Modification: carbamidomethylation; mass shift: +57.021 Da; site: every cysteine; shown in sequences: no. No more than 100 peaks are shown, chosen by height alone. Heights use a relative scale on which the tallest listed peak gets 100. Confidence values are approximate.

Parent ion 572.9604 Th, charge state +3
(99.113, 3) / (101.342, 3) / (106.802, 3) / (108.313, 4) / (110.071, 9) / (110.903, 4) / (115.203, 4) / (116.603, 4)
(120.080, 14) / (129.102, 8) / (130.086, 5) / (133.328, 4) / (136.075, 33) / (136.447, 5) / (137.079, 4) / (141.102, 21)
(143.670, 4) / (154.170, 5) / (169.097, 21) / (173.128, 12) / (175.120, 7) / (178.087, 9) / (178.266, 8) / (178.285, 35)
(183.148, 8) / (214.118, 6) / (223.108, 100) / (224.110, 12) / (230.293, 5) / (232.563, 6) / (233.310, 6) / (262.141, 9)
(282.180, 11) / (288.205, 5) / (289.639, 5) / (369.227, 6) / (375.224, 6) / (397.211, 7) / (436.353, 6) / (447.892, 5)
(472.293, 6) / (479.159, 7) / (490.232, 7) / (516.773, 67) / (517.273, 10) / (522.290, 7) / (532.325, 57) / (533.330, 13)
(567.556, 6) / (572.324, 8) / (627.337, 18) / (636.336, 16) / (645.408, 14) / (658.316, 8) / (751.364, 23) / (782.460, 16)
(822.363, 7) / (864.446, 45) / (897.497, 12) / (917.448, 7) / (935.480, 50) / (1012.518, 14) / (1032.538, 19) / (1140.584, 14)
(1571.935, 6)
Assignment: SYGGVIQDDHIPFLR (confident)
Theoretical neutral mass: 1715.8631 Da
Matched intensity: 39%
Backbone bonds with an ion: 9 of 14
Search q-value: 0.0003
Protein match: Glutaminyl-peptide cyclotransferase (QPCT, Q16769)
Protein's organism: Homo sapiens
Cleavage: one end was not made by the enzyme
Stretches of unproven order: S1-V5, P12-F13
Labelled peaks: 223.108: a2, 532.325: y4, 136.075: imm Y, 627.337: y10^2+, 782.460: y6, 1012.518: y8, 120.080: imm F, 645.408: y5, 1140.584: y9, 533.330: y4 13C, 897.497: y7, 224.110: a2 13C, 110.071: imm H, 175.120: y1, 214.118: int(GGV), 288.205: y2, 137.079: imm Y 13C

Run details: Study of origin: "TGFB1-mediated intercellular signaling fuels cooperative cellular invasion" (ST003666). organism=Homo sapiens. The study asks how leader and follower cell subpopulations, isolated from a collectively invading cancer cell population by image-guided selection (SaGA), communicate during cooperative invasion. Conditioned media from the two subpopulations were compared by label-free proteomics to define differences in their secreted proteins. Sample conditions: material: conditioned medium; strain: follower subpopulation. The proteins had been digested by trypsin. The peptide ions were fragmented by HCD; the mass spectrometer was Thermo Orbitrap Fusion Lumos Tribrid.